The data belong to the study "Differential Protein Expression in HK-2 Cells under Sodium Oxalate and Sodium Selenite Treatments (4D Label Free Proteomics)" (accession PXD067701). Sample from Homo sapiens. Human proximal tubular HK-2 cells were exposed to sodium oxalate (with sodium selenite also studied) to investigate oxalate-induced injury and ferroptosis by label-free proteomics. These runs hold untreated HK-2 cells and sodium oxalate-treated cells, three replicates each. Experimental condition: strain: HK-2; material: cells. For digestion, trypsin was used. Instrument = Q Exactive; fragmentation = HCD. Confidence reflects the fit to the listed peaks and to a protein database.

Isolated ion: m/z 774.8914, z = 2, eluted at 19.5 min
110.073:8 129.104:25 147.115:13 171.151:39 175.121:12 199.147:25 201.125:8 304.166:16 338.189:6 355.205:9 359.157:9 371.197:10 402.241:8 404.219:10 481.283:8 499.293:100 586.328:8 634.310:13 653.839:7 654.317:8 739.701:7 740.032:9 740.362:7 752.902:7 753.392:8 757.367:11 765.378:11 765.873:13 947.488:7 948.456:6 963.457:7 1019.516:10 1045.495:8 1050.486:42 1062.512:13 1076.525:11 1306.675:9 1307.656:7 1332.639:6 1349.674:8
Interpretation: KGEATVSFDDPPSAK (90%)
Elemental formula: C67H105N17O25
Error: +13.9 ppm
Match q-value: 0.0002
Precursor neutral mass: 1547.768 Da
Ion assignments: 147.115 (y1), 402.241 (y4), 499.293 (y5), 963.457 (y9), 586.328 (b6), 1050.486 (b10), 129.104 (y1-18), 201.125 (y2-17), 481.283 (y5-18), 1045.495 (y10-17)